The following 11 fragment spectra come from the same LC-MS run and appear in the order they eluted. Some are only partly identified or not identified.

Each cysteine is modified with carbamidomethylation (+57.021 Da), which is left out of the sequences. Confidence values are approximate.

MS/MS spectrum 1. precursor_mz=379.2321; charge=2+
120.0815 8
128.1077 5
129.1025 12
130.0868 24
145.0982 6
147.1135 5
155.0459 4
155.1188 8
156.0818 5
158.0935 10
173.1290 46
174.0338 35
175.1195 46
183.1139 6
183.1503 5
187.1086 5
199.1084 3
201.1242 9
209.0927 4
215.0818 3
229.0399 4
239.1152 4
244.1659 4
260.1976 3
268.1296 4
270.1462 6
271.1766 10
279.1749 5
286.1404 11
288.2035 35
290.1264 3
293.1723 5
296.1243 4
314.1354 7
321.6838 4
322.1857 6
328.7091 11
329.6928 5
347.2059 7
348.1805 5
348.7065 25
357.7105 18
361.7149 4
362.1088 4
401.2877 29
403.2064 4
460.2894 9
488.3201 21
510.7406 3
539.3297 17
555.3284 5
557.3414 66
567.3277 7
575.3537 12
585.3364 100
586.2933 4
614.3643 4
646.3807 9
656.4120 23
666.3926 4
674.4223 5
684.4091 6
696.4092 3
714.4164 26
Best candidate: TVS(-h2o)SILR
ID confidence: 90%
Molecular formula: C33H60N10O10
Explained intensity: 42%
Peak assignments:
120.0815 8 n/a
128.1077 5 n/a
129.1025 12 n/a
130.0868 24 n/a
145.0982 6 n/a
147.1135 5 n/a
155.0459 4 n/a
155.1188 8 n/a
156.0818 5 n/a
158.0935 10 y(1)-NH3
173.1290 46 a(2)
174.0338 35 n/a
175.1195 46 y(1)
183.1139 6 b(2)-H2O
183.1503 5 n/a
187.1086 5 n/a
199.1084 3 n/a
201.1242 9 b(2)
209.0927 4 n/a
215.0818 3 n/a
229.0399 4 n/a
239.1152 4 n/a
244.1659 4 n/a
260.1976 3 n/a
268.1296 4 n/a
270.1462 6 b(3)
271.1766 10 y(2)-NH3
279.1749 5 y(5)^2
286.1404 11 n/a
288.2035 35 y(2)
290.1264 3 n/a
293.1723 5 n/a
296.1243 4 n/a
314.1354 7 n/a
321.6838 4 n/a
322.1857 6 n/a
328.7091 11 y(6)^2
329.6928 5 n/a
347.2059 7 n/a
348.1805 5 n/a
348.7065 25 n/a
357.7105 18 n/a
361.7149 4 n/a
362.1088 4 n/a
401.2877 29 y(3)
403.2064 4 n/a
460.2894 9 n/a
488.3201 21 y(4)
510.7406 3 n/a
539.3297 17 y(5)-H2O
555.3284 5 n/a
557.3414 66 y(5)
567.3277 7 n/a
575.3537 12 n/a
585.3364 100 n/a
586.2933 4 n/a
614.3643 4 n/a
646.3807 9 n/a
656.4120 23 y(6)
666.3926 4 n/a
674.4223 5 n/a
684.4091 6 n/a
696.4092 3 n/a
714.4164 26 n/a

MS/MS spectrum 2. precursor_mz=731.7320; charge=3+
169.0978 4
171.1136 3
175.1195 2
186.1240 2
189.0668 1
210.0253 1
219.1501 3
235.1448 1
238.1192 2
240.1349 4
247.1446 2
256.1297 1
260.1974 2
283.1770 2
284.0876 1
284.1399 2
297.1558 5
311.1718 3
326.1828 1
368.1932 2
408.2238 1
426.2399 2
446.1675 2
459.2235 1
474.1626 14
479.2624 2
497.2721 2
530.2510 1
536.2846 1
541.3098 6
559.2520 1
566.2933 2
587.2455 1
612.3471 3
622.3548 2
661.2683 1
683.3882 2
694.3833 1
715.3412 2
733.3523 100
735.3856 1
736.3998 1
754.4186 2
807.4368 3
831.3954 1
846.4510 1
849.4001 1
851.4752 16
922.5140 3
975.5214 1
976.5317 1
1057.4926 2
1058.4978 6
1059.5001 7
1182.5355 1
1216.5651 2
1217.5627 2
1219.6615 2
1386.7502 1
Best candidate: VAAPSAPAAAPAPAQAPAAAPTPAR
ID confidence: 99%
Molecular formula: C97H157N29O29
Explained intensity: 29%
Peak assignments:
169.0978 4 n/a
171.1136 3 b(2)
175.1195 2 y(1)
186.1240 2 n/a
189.0668 1 n/a
210.0253 1 n/a
219.1501 3 n/a
235.1448 1 n/a
238.1192 2 APS-H2O internal
240.1349 4 AAP internal
247.1446 2 n/a
256.1297 1 APS internal
260.1974 2 n/a
283.1770 2 n/a
284.0876 1 n/a
284.1399 2 n/a
297.1558 5 PAQ internal
311.1718 3 APAA internal
326.1828 1 y(3)-NH3
368.1932 2 APAQ internal
408.2238 1 b(5)-H2O
426.2399 2 b(5)
446.1675 2 n/a
459.2235 1 n/a
474.1626 14 n/a
479.2624 2 b(6)-H2O
497.2721 2 b(6)
530.2510 1 n/a
536.2846 1 PAPAQA internal
541.3098 6 y(5)
559.2520 1 n/a
566.2933 2 n/a
587.2455 1 n/a
612.3471 3 y(6)
622.3548 2 n/a
661.2683 1 n/a
683.3882 2 y(7)
694.3833 1 n/a
715.3412 2 n/a
733.3523 100 n/a
735.3856 1 n/a
736.3998 1 b(9)
754.4186 2 y(8)
807.4368 3 b(10)
831.3954 1 n/a
846.4510 1 n/a
849.4001 1 n/a
851.4752 16 y(9)
922.5140 3 y(10)
975.5214 1 b(12)
976.5317 1 y(22)^2
1057.4926 2 n/a
1058.4978 6 n/a
1059.5001 7 n/a
1182.5355 1 n/a
1216.5651 2 n/a
1217.5627 2 n/a
1219.6615 2 n/a
1386.7502 1 y(15)

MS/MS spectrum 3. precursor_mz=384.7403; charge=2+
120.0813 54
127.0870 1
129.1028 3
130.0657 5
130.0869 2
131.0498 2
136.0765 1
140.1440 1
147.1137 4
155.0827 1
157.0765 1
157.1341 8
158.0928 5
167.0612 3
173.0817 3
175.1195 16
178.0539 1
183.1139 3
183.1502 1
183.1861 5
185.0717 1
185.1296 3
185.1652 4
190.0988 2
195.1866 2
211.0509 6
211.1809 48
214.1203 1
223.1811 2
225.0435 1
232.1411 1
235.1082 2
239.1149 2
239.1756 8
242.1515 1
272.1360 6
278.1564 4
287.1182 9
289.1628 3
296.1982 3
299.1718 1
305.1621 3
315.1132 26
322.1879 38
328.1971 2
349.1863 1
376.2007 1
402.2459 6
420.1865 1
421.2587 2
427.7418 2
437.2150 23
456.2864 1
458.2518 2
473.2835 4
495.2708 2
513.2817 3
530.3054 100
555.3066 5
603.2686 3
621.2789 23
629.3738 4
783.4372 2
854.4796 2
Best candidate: (+26)-IVGALGGR
ID confidence: 90%
Explained intensity: 45%
Peak assignments:
120.0813 54 n/a
127.0870 1 n/a
129.1028 3 n/a
130.0657 5 n/a
130.0869 2 n/a
131.0498 2 n/a
136.0765 1 n/a
140.1440 1 n/a
147.1137 4 n/a
155.0827 1 n/a
157.0765 1 n/a
157.1341 8 AL-CO internal
158.0928 5 y(1)-NH3
167.0612 3 n/a
173.0817 3 n/a
175.1195 16 y(1)
178.0539 1 n/a
183.1139 3 n/a
183.1502 1 n/a
183.1861 5 n/a
185.0717 1 n/a
185.1296 3 AL internal
185.1652 4 n/a
190.0988 2 n/a
195.1866 2 n/a
211.0509 6 n/a
211.1809 48 a(2)
214.1203 1 n/a
223.1811 2 n/a
225.0435 1 n/a
232.1411 1 y(2)
235.1082 2 n/a
239.1149 2 n/a
239.1756 8 b(2)
242.1515 1 GAL internal
272.1360 6 y(3)-NH3
278.1564 4 n/a
287.1182 9 n/a
289.1628 3 y(3)
296.1982 3 b(3)
299.1718 1 GALG internal
305.1621 3 n/a
315.1132 26 n/a
322.1879 38 n/a
328.1971 2 n/a
349.1863 1 n/a
376.2007 1 n/a
402.2459 6 y(4)
420.1865 1 n/a
421.2587 2 n/a
427.7418 2 n/a
437.2150 23 n/a
456.2864 1 n/a
458.2518 2 n/a
473.2835 4 y(5)
495.2708 2 n/a
513.2817 3 y(6)-NH3
530.3054 100 y(6)
555.3066 5 n/a
603.2686 3 n/a
621.2789 23 n/a
629.3738 4 y(7)
783.4372 2 n/a
854.4796 2 n/a

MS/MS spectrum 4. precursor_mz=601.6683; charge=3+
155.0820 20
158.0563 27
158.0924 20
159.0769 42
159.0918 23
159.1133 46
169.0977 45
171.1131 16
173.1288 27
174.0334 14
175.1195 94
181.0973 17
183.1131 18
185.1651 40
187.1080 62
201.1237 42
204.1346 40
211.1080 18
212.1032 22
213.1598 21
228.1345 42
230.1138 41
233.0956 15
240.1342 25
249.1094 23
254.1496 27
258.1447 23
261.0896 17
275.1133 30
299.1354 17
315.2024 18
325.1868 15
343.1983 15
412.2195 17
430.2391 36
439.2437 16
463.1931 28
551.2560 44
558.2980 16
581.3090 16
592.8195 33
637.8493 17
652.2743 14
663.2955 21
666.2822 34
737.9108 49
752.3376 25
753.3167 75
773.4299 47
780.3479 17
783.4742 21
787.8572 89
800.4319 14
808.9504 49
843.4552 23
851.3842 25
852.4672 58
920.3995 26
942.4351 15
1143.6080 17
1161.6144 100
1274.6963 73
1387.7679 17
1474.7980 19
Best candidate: VSAASLLD(-h2o)VSTTTDKKGK
ID confidence: 10%
Runners-up: VSAASLLDVSTTTD(-h2o)KKGK 10%; VSAASLLDVS(-h2o)TTTDKKGK 5%; VSAASLLDVST(-h2o)TTDKKGK 5%; anything else 70%
The doubt is over which residue is modified.
Peak assignments (first sequence):
155.0820 20 n/a
158.0563 27 n/a
158.0924 20 n/a
159.0769 42 n/a
159.0918 23 n/a
159.1133 46 a(2)
169.0977 45 b(2)-H2O
171.1131 16 n/a
173.1288 27 n/a
174.0334 14 n/a
175.1195 94 n/a
181.0973 17 n/a
183.1131 18 n/a
185.1651 40 n/a
187.1080 62 b(2)
201.1237 42 n/a
204.1346 40 y(2)
211.1080 18 n/a
212.1032 22 SAA-H2O internal
213.1598 21 n/a
228.1345 42 n/a
230.1138 41 SAA internal
233.0956 15 n/a
240.1342 25 b(3)-H2O
249.1094 23 n/a
254.1496 27 n/a
258.1447 23 b(3)
261.0896 17 n/a
275.1133 30 n/a
299.1354 17 n/a
315.2024 18 y(3)-NH3
325.1868 15 n/a
343.1983 15 AASL internal
412.2195 17 n/a
430.2391 36 n/a
439.2437 16 n/a
463.1931 28 n/a
551.2560 44 n/a
558.2980 16 n/a
581.3090 16 y(11)^2
592.8195 33 n/a
637.8493 17 y(12)^2
652.2743 14 n/a
663.2955 21 n/a
666.2822 34 n/a
737.9108 49 y(14)^2
752.3376 25 n/a
753.3167 75 n/a
773.4299 47 y(15)^2
780.3479 17 n/a
783.4742 21 n/a
787.8572 89 n/a
800.4319 14 b(16)^2
808.9504 49 y(16)^2
843.4552 23 y(17)-H2O^2
851.3842 25 n/a
852.4672 58 y(17)^2
920.3995 26 n/a
942.4351 15 n/a
1143.6080 17 y(11)-H2O
1161.6144 100 y(11)
1274.6963 73 y(12)
1387.7679 17 y(13)
1474.7980 19 y(14)

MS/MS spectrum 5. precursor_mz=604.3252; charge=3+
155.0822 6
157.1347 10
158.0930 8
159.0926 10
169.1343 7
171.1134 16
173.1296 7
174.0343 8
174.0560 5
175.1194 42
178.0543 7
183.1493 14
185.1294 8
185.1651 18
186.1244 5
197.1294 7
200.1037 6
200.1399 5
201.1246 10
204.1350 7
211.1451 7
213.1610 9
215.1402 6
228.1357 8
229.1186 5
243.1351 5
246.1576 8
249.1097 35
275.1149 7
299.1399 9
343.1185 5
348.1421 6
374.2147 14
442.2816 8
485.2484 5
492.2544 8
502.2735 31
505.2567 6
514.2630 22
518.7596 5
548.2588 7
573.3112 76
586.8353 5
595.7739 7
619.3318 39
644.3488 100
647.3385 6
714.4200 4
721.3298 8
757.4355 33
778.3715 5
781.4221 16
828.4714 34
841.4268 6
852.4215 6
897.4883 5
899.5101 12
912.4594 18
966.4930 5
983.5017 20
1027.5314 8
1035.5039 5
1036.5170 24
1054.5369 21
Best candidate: AAKGLAATD(-h2o)MAALAAQQAR
ID confidence: 55%
Runners-up: AAKGLAAT(-h2o)DMAALAAQQAR 30%; anything else 15%
The doubt is over which residue is modified.
Peak assignments (first sequence):
155.0822 6 n/a
157.1347 10 LA-CO internal
158.0930 8 y(1)-NH3
159.0926 10 n/a
169.1343 7 n/a
171.1134 16 GL internal
173.1296 7 n/a
174.0343 8 n/a
174.0560 5 n/a
175.1194 42 y(1)
178.0543 7 n/a
183.1493 14 n/a
185.1294 8 LA internal
185.1651 18 n/a
186.1244 5 KG internal
197.1294 7 n/a
200.1037 6 AQ internal
200.1399 5 AK internal
201.1246 10 n/a
204.1350 7 n/a
211.1451 7 n/a
213.1610 9 n/a
215.1402 6 n/a
228.1357 8 n/a
229.1186 5 n/a
243.1351 5 n/a
246.1576 8 y(2)
249.1097 35 n/a
275.1149 7 n/a
299.1399 9 n/a
343.1185 5 n/a
348.1421 6 n/a
374.2147 14 y(3)
442.2816 8 n/a
485.2484 5 y(4)-NH3
492.2544 8 b(11)^2
502.2735 31 y(4)
505.2567 6 n/a
514.2630 22 n/a
518.7596 5 n/a
548.2588 7 n/a
573.3112 76 y(5)
586.8353 5 n/a
595.7739 7 n/a
619.3318 39 n/a
644.3488 100 y(6)
647.3385 6 n/a
714.4200 4 n/a
721.3298 8 n/a
757.4355 33 y(7)
778.3715 5 n/a
781.4221 16 b(9)
828.4714 34 y(8)
841.4268 6 n/a
852.4215 6 n/a
897.4883 5 n/a
899.5101 12 y(9)
912.4594 18 b(10)
966.4930 5 n/a
983.5017 20 b(11)
1027.5314 8 n/a
1035.5039 5 n/a
1036.5170 24 n/a
1054.5369 21 b(12)

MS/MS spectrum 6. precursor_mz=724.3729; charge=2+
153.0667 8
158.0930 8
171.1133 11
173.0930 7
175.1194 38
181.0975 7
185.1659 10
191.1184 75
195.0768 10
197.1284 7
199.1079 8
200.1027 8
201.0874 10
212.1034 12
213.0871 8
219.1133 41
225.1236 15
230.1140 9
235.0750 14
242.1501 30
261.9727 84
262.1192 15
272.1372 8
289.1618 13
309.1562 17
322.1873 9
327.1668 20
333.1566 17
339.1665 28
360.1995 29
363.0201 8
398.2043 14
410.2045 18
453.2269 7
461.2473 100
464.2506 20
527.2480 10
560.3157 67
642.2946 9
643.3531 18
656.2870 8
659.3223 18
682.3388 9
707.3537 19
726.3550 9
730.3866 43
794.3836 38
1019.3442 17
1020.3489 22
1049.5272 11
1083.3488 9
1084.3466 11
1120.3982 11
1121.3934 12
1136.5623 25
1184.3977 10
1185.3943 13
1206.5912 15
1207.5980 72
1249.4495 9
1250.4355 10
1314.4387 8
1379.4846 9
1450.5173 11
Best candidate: IQASKE(-h2o)VADAMFR
ID confidence: 15%
Runners-up: IQASKEVAD(-h2o)AMFR 10%; IQAS(-h2o)KEVADAMFR 5%; anything else 70%
The doubt is over which residue is modified.
Peak assignments (first sequence):
153.0667 8 n/a
158.0930 8 y(1)-NH3
171.1133 11 n/a
173.0930 7 n/a
175.1194 38 y(1)
181.0975 7 n/a
185.1659 10 n/a
191.1184 75 n/a
195.0768 10 n/a
197.1284 7 n/a
199.1079 8 n/a
200.1027 8 n/a
201.0874 10 n/a
212.1034 12 n/a
213.0871 8 n/a
219.1133 41 n/a
225.1236 15 b(2)-NH3
230.1140 9 n/a
235.0750 14 n/a
242.1501 30 b(2)
261.9727 84 n/a
262.1192 15 n/a
272.1372 8 n/a
289.1618 13 n/a
309.1562 17 n/a
322.1873 9 y(2)
327.1668 20 n/a
333.1566 17 n/a
339.1665 28 n/a
360.1995 29 n/a
363.0201 8 n/a
398.2043 14 n/a
410.2045 18 n/a
453.2269 7 y(3)
461.2473 100 n/a
464.2506 20 n/a
527.2480 10 n/a
560.3157 67 n/a
642.2946 9 n/a
643.3531 18 n/a
656.2870 8 n/a
659.3223 18 y(12)-NH3^2
682.3388 9 n/a
707.3537 19 n/a
726.3550 9 n/a
730.3866 43 n/a
794.3836 38 n/a
1019.3442 17 n/a
1020.3489 22 n/a
1049.5272 11 n/a
1083.3488 9 n/a
1084.3466 11 n/a
1120.3982 11 n/a
1121.3934 12 n/a
1136.5623 25 n/a
1184.3977 10 n/a
1185.3943 13 n/a
1206.5912 15 y(11)
1207.5980 72 n/a
1249.4495 9 n/a
1250.4355 10 n/a
1314.4387 8 n/a
1379.4846 9 n/a
1450.5173 11 n/a

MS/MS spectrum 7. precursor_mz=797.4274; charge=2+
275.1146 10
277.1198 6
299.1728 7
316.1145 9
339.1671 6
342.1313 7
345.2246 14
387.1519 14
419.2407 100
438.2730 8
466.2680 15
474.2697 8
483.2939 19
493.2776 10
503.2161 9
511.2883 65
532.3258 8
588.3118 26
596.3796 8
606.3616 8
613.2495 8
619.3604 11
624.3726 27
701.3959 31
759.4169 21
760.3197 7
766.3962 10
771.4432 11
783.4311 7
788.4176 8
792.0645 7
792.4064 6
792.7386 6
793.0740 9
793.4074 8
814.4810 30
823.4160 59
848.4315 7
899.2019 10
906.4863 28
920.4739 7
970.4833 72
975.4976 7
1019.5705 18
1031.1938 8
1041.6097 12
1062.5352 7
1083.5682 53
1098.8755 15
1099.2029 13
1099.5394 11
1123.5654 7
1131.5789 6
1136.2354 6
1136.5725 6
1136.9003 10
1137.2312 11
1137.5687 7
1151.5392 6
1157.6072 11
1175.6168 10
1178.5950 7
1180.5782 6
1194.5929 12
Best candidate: KTGLE(-h2o)LFGM(ox)SIPFR
ID confidence: 75%
Runners-up: KT(-h2o)GLELFGM(ox)SIPFR 10%; anything else 15%
The doubt is over which residue is modified.
Peak assignments (first sequence):
275.1146 10 n/a
277.1198 6 n/a
299.1728 7 n/a
316.1145 9 n/a
339.1671 6 n/a
342.1313 7 n/a
345.2246 14 n/a
387.1519 14 n/a
419.2407 100 y(3)
438.2730 8 n/a
466.2680 15 n/a
474.2697 8 n/a
483.2939 19 a(5)
493.2776 10 b(5)-H2O
503.2161 9 n/a
511.2883 65 b(5)
532.3258 8 y(4)
588.3118 26 b(11)^2
596.3796 8 a(6)
606.3616 8 b(6)-H2O
613.2495 8 n/a
619.3604 11 y(5)
624.3726 27 b(6)
701.3959 31 n/a
759.4169 21 y(7)-CH4SO
760.3197 7 n/a
766.3962 10 y(6)
771.4432 11 b(7)
783.4311 7 n/a
788.4176 8 p-H2O^2
792.0645 7 n/a
792.4064 6 n/a
792.7386 6 n/a
793.0740 9 n/a
793.4074 8 n/a
814.4810 30 n/a
823.4160 59 y(7)
848.4315 7 n/a
899.2019 10 n/a
906.4863 28 y(8)-CH4SO
920.4739 7 n/a
970.4833 72 y(8)
975.4976 7 b(9)
1019.5705 18 y(9)-CH4SO
1031.1938 8 n/a
1041.6097 12 n/a
1062.5352 7 b(10)
1083.5682 53 y(9)
1098.8755 15 n/a
1099.2029 13 n/a
1099.5394 11 n/a
1123.5654 7 n/a
1131.5789 6 n/a
1136.2354 6 n/a
1136.5725 6 n/a
1136.9003 10 n/a
1137.2312 11 n/a
1137.5687 7 n/a
1151.5392 6 n/a
1157.6072 11 b(11)-H2O
1175.6168 10 b(11)
1178.5950 7 n/a
1180.5782 6 n/a
1194.5929 12 y(10)

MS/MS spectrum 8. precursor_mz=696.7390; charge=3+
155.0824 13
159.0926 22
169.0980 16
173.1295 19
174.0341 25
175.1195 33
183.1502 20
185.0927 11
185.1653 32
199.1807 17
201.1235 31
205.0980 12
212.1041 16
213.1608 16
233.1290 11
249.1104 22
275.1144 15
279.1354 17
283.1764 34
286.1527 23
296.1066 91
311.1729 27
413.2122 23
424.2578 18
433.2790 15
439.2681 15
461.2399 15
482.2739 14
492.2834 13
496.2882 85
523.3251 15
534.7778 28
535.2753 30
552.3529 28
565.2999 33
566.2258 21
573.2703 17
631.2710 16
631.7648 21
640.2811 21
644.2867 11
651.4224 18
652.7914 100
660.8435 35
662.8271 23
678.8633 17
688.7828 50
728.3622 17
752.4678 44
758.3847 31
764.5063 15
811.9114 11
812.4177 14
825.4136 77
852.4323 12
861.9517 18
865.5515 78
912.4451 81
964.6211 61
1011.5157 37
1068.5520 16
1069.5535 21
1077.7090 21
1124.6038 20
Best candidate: SLIKPGGVLVLVSPYSW(diox)LK
ID confidence: 85%
Runners-up: anything else 15%
Molecular formula: C100H162N22O26
Explained intensity: 41%
Peak assignments:
155.0824 13 n/a
159.0926 22 immonium W
169.0980 16 n/a
173.1295 19 a(2)
174.0341 25 n/a
175.1195 33 n/a
183.1502 20 n/a
185.0927 11 n/a
185.1653 32 n/a
199.1807 17 n/a
201.1235 31 b(2)
205.0980 12 n/a
212.1041 16 PGG internal
213.1608 16 n/a
233.1290 11 n/a
249.1104 22 n/a
275.1144 15 n/a
279.1354 17 n/a
283.1764 34 KPG internal
286.1527 23 n/a
296.1066 91 n/a
311.1729 27 PGGV internal
413.2122 23 y(6)^2
424.2578 18 PGGVL internal
433.2790 15 b(9)^2
439.2681 15 n/a
461.2399 15 y(3)-NH3
482.2739 14 n/a
492.2834 13 n/a
496.2882 85 n/a
523.3251 15 PGGVLV internal
534.7778 28 n/a
535.2753 30 n/a
552.3529 28 n/a
565.2999 33 y(4)
566.2258 21 PYSW(diox) internal
573.2703 17 n/a
631.2710 16 n/a
631.7648 21 n/a
640.2811 21 n/a
644.2867 11 n/a
651.4224 18 n/a
652.7914 100 n/a
660.8435 35 n/a
662.8271 23 n/a
678.8633 17 n/a
688.7828 50 n/a
728.3622 17 y(5)
752.4678 44 b(8)
758.3847 31 n/a
764.5063 15 n/a
811.9114 11 n/a
812.4177 14 n/a
825.4136 77 y(6)
852.4323 12 n/a
861.9517 18 n/a
865.5515 78 b(9)
912.4451 81 y(7)
964.6211 61 b(10)
1011.5157 37 y(8)
1068.5520 16 n/a
1069.5535 21 n/a
1077.7090 21 b(11)
1124.6038 20 y(9)

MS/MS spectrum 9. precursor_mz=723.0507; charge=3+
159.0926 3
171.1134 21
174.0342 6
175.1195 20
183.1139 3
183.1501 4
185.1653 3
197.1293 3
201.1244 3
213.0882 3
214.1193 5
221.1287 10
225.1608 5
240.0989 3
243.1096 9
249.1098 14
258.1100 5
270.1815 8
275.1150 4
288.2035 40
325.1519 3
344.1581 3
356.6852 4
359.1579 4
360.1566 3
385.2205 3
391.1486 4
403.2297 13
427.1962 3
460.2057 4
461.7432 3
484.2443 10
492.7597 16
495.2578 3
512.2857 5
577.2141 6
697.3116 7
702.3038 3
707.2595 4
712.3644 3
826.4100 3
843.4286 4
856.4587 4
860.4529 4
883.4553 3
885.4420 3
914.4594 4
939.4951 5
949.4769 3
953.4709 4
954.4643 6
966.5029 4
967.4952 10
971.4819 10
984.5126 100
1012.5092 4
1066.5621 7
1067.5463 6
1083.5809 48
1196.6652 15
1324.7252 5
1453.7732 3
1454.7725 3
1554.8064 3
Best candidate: GIVNQTTEQLVE(-h2o)QVDKDLR
ID confidence: 80%
Runners-up: GIVNQTTEQLVEQVD(-h2o)KDLR 5%; anything else 15%
The doubt is over which residue is modified.
Peak assignments (first sequence):
159.0926 3 n/a
171.1134 21 b(2)
174.0342 6 n/a
175.1195 20 y(1)
183.1139 3 n/a
183.1501 4 n/a
185.1653 3 n/a
197.1293 3 n/a
201.1244 3 n/a
213.0882 3 n/a
214.1193 5 VN internal
221.1287 10 n/a
225.1608 5 n/a
240.0989 3 E(-h2o)Q internal
243.1096 9 NQ internal
249.1098 14 n/a
258.1100 5 EQ internal
270.1815 8 b(3)
275.1150 4 n/a
288.2035 40 y(2)
325.1519 3 n/a
344.1581 3 NQT internal
356.6852 4 n/a
359.1579 4 TEQ internal
360.1566 3 n/a
385.2205 3 y(3)-H2O
391.1486 4 n/a
403.2297 13 y(3)
427.1962 3 n/a
460.2057 4 QTTE internal
461.7432 3 n/a
484.2443 10 y(8)-NH3^2
492.7597 16 y(8)^2
495.2578 3 b(5)-NH3
512.2857 5 b(5)
577.2141 6 n/a
697.3116 7 n/a
702.3038 3 n/a
707.2595 4 n/a
712.3644 3 n/a
826.4100 3 n/a
843.4286 4 b(8)
856.4587 4 y(7)-NH3
860.4529 4 n/a
883.4553 3 y(15)-H2O^2
885.4420 3 n/a
914.4594 4 n/a
939.4951 5 n/a
949.4769 3 y(16)^2
953.4709 4 b(9)-H2O
954.4643 6 n/a
966.5029 4 y(8)-H2O
967.4952 10 y(8)-NH3
971.4819 10 b(9)
984.5126 100 y(8)
1012.5092 4 n/a
1066.5621 7 b(10)-H2O
1067.5463 6 b(10)-NH3
1083.5809 48 y(9)
1196.6652 15 y(10)
1324.7252 5 y(11)
1453.7732 3 y(12)
1454.7725 3 y(12) 13C
1554.8064 3 y(13)

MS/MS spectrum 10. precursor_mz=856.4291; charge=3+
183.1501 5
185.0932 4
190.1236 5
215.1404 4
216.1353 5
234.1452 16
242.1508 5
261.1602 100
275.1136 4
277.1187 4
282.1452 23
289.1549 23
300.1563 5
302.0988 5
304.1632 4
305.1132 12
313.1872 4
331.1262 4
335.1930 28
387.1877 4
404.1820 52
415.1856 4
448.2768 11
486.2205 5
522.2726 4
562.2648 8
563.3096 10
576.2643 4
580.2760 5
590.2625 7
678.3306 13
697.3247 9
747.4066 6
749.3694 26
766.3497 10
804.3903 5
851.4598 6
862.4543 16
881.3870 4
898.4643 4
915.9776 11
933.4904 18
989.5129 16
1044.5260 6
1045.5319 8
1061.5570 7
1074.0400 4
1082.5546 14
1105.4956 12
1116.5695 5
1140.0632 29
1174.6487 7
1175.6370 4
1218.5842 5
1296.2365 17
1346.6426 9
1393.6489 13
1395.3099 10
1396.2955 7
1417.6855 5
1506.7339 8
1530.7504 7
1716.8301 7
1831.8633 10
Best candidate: (+26)-VYDWFEERLEIQAIADDITSK
ID confidence: 80%
Runners-up: anything else 20%
Peak assignments:
183.1501 5 n/a
185.0932 4 n/a
190.1236 5 n/a
215.1404 4 IT internal
216.1353 5 y(2)-H2O
234.1452 16 y(2)
242.1508 5 IQ internal
261.1602 100 a(2)
275.1136 4 n/a
277.1187 4 FE internal
282.1452 23 n/a
289.1549 23 b(2)
300.1563 5 IAD internal
302.0988 5 ADD internal
304.1632 4 n/a
305.1132 12 n/a
313.1872 4 IQA internal
331.1262 4 n/a
335.1930 28 y(3)
387.1877 4 n/a
404.1820 52 b(3)
415.1856 4 IADD internal
448.2768 11 y(4)
486.2205 5 n/a
522.2726 4 y(10)-H2O^2
562.2648 8 a(4)
563.3096 10 y(5)
576.2643 4 b(8)^2
580.2760 5 n/a
590.2625 7 b(4)
678.3306 13 y(6)
697.3247 9 b(10)^2
747.4066 6 n/a
749.3694 26 y(7)
766.3497 10 n/a
804.3903 5 n/a
851.4598 6 y(15)^2
862.4543 16 y(8)
881.3870 4 n/a
898.4643 4 n/a
915.9776 11 y(16)^2
933.4904 18 y(9)
989.5129 16 y(17)^2
1044.5260 6 y(10)-NH3
1045.5319 8 y(10)-NH3 13C
1061.5570 7 y(10)
1074.0400 4 y(18)-NH3^2
1082.5546 14 y(18)^2
1105.4956 12 n/a
1116.5695 5 n/a
1140.0632 29 y(19)^2
1174.6487 7 y(11)
1175.6370 4 n/a
1218.5842 5 n/a
1296.2365 17 n/a
1346.6426 9 n/a
1393.6489 13 b(10)
1395.3099 10 n/a
1396.2955 7 n/a
1417.6855 5 n/a
1506.7339 8 b(11)
1530.7504 7 n/a
1716.8301 7 n/a
1831.8633 10 n/a

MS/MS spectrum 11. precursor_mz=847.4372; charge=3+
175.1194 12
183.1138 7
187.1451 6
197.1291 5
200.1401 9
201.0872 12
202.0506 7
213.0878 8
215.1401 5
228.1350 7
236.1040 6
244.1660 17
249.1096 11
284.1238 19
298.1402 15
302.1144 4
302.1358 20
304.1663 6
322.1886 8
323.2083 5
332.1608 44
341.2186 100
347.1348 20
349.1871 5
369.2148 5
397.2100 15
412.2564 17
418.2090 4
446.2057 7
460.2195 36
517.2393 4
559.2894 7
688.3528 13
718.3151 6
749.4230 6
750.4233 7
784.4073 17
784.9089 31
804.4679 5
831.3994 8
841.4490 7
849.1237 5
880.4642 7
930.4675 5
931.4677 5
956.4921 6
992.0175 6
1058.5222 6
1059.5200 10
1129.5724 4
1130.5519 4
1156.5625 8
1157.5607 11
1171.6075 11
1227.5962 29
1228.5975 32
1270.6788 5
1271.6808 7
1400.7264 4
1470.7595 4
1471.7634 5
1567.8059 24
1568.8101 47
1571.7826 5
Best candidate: VLQEVNSLLATEQGQDQAGGGRGGR
ID confidence: 15%
Runners-up: EGLPLNGERWASYLSWAVDAFR as its M+3 isotope 15%; anything else 70%
Another sequence also explains some of the peaks.
Peak assignments (first sequence):
175.1194 12 y(1)
183.1138 7 n/a
187.1451 6 n/a
197.1291 5 n/a
200.1401 9 n/a
201.0872 12 n/a
202.0506 7 n/a
213.0878 8 n/a
215.1401 5 n/a
228.1350 7 n/a
236.1040 6 n/a
244.1660 17 n/a
249.1096 11 n/a
284.1238 19 n/a
298.1402 15 n/a
302.1144 4 n/a
302.1358 20 n/a
304.1663 6 n/a
322.1886 8 n/a
323.2083 5 b(3)-H2O
332.1608 44 n/a
341.2186 100 b(3)
347.1348 20 n/a
349.1871 5 n/a
369.2148 5 n/a
397.2100 15 n/a
412.2564 17 n/a
418.2090 4 n/a
446.2057 7 n/a
460.2195 36 n/a
517.2393 4 n/a
559.2894 7 n/a
688.3528 13 n/a
718.3151 6 n/a
749.4230 6 n/a
750.4233 7 n/a
784.4073 17 n/a
784.9089 31 n/a
804.4679 5 n/a
831.3994 8 n/a
841.4490 7 n/a
849.1237 5 n/a
880.4642 7 n/a
930.4675 5 y(10)
931.4677 5 y(10) 13C
956.4921 6 n/a
992.0175 6 n/a
1058.5222 6 y(11)
1059.5200 10 n/a
1129.5724 4 n/a
1130.5519 4 n/a
1156.5625 8 n/a
1157.5607 11 n/a
1171.6075 11 n/a
1227.5962 29 n/a
1228.5975 32 n/a
1270.6788 5 n/a
1271.6808 7 n/a
1400.7264 4 n/a
1470.7595 4 n/a
1471.7634 5 n/a
1567.8059 24 n/a
1568.8101 47 n/a
1571.7826 5 n/a

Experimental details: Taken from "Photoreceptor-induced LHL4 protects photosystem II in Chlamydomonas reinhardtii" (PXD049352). Organism: Chlamydomonas reinhardtii. Proteolysis: trypsin. Acquisition instrument: Orbitrap Exploris 480.